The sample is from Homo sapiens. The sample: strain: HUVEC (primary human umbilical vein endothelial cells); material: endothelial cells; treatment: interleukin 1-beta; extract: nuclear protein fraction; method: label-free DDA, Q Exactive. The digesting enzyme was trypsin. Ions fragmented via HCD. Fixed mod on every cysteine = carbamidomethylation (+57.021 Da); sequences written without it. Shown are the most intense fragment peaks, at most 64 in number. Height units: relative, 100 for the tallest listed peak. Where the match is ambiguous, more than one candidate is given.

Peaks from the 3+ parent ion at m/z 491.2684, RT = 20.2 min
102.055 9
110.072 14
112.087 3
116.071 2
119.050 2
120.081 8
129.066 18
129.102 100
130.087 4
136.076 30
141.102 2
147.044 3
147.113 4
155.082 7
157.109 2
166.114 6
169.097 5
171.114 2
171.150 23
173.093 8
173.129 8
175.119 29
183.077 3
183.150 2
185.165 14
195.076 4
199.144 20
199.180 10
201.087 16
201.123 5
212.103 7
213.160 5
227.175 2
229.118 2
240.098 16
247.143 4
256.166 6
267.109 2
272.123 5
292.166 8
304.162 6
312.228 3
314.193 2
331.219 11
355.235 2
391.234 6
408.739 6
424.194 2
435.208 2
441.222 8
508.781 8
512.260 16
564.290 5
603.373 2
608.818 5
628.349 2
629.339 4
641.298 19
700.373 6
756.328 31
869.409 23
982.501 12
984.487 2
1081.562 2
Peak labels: 175.119 (y1 +R), 304.162 (y2 +E), 441.222 (y3 +H), 512.260 (y4 +A), 641.298 (y5 +E), 756.328 (y6 +D), 869.409 (y7 +I), 435.208 (y7^2), 982.501 (y8 +I), 1081.562 (y9 +V), 292.166 (b2 +YK), 391.234 (b3 +V), 157.109 (y1-H2O), 424.194 (y3-NH3), 312.228 (int(VVI)), 102.055 (E immonium), 110.072 (H immonium), 112.087 (R-NH3 immonium), 136.076 (Y immonium)
Hits:
- YKVVIIDEAHER (confidence 0.99)
Modifications: none; Chemical formula: C66H106N18O20; Intensity explained: 37%; Cleavages seen: 10 of 11; Source protein: Probable ATP-dependent RNA helicase DHX37 (DHX37, Q8IY37)